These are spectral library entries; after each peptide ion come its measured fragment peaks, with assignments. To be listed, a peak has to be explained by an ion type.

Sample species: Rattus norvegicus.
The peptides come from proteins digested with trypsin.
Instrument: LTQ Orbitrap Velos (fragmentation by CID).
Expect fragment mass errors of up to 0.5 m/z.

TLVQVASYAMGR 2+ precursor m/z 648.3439
215.22 [12] "b2+"
232.24 [13] "y2+"
314.25 [11] "b3+"
363.28 [21] "y3+"
434.30 [29] "y4+"
435.37 [9] "y4+ M+1"
442.33 [12] "b4+"
491.98 [9] "y9++"
513.47 [7] "a5+"
523.32 [17] "b5-H2O+"
541.42 [94] "b5+ or y10++"
594.43 [8] "b6-H2O+"
595.41 [10] "b6-NH3+"
597.24 [33] "y5+"
598.26 [9] "y5+ M+1"
612.40 [34] "b6+"
639.58 [55] "precursor-H2O++"
681.49 [6] "b7-H2O+"
684.37 [59] "y6+"
685.33 [17] "y6+ M+1"
699.34 [13] "b7+"
755.36 [100] "y7+"
756.40 [33] "y7+ M+1"
844.45 [9] "b8-H2O+"
854.47 [36] "y8+"
855.47 [13] "y8+ M+1"
862.51 [9] "b8+"
933.56 [18] "b9+"
982.46 [39] "y9+"
983.45 [13] "y9+ M+1"
1064.52 [13] "b10+ or y10-NH3+"
1081.54 [17] "y10+"
1082.52 [11] "y10+ M+1"
How sure: 0.99

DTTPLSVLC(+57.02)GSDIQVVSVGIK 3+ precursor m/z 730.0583
260.22 [13] "y2+"
300.26 [20] "y3-NH3+ or b3-H2O+"
317.37 [28] "y3+"
416.36 [25] "y4+"
472.06 [15] "y9++"
503.38 [76] "y5+"
504.44 [26] "y5+ M+1"
528.38 [13] "b5+"
597.42 [10] "b6-H2O+"
601.59 [28] "y12++"
602.47 [95] "y6+"
603.48 [39] "y6+ M+1"
671.46 [18] "b13-H2O++"
680.52 [17] "b13++"
681.61 [59] "y13++"
701.56 [59] "y7+"
702.52 [29] "y7+ M+1"
714.43 [44] "b7+"
715.56 [20] "b7+ M+1"
794.21 [69] "b15++"
827.60 [40] "b8+"
828.63 [14] "b8+ M+1"
829.58 [86] "y8+"
843.75 [38] "b16++"
887.22 [23] "b17++"
936.31 [100] "y18++"
942.71 [14] "y9+"
965.31 [40] "b19++"
986.93 [29] "y19++"
987.56 [34] "b9+"
988.57 [11] "b9+ M+1"
1021.81 [42] "b20++"
1057.70 [14] "y10+"
1201.77 [12] "y12+"
1246.71 [22] "b12+"
1247.67 [12] "b12+ M+1"
How sure: 0.99

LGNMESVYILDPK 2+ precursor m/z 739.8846
244.18 [62] "y2+"
359.27 [67] "y3+"
472.30 [25] "y4+"
528.22 [18] "b5-NH3+"
585.42 [29] "y5+"
713.25 [29] "b7-H2O+"
730.61 [63] "precursor-H2O++"
748.50 [53] "y6+"
749.60 [17] "y6+ M+1"
934.49 [100] "y8+"
935.53 [36] "y8+ M+1"
990.50 [15] "b9-NH3+"
1007.62 [17] "b9+"
1063.55 [57] "y9+"
1064.61 [29] "y9+ M+1"
1103.56 [30] "b10-NH3+"
1104.57 [17] "b10-NH3+ M+1"
1120.55 [73] "b10+"
1121.52 [31] "b10+ M+1"
1235.58 [92] "b11+"
1236.64 [48] "b11+ M+1"
How sure: 0.99

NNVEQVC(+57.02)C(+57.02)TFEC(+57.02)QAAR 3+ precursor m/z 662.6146
246.18 [10] "y2+"
317.23 [12] "y3+"
328.21 [17] "b3+"
441.38 [14] "y7++"
445.28 [14] "y4+"
457.19 [15] "b4+"
491.64 [9] "y8++"
568.28 [23] "b5-NH3+"
571.86 [23] "y9++"
585.18 [18] "b5+"
605.19 [36] "y5+"
606.33 [10] "y5+ M+1"
617.61 [33] "b10-H2O++"
626.69 [81] "b10++"
651.86 [100] "y10++"
684.27 [43] "b6+"
685.32 [21] "b6+ M+1"
701.47 [33] "y11++"
734.29 [51] "y6+"
735.28 [23] "y6+ M+1"
765.50 [18] "y12++"
771.42 [8] "b12++"
830.02 [20] "y13++"
844.30 [10] "b7+"
845.24 [7] "b7+ M+1"
871.04 [51] "b14++"
879.51 [9] "y14++"
881.36 [14] "y7+"
906.55 [30] "b15++"
1105.33 [9] "b9+"
How sure: 0.99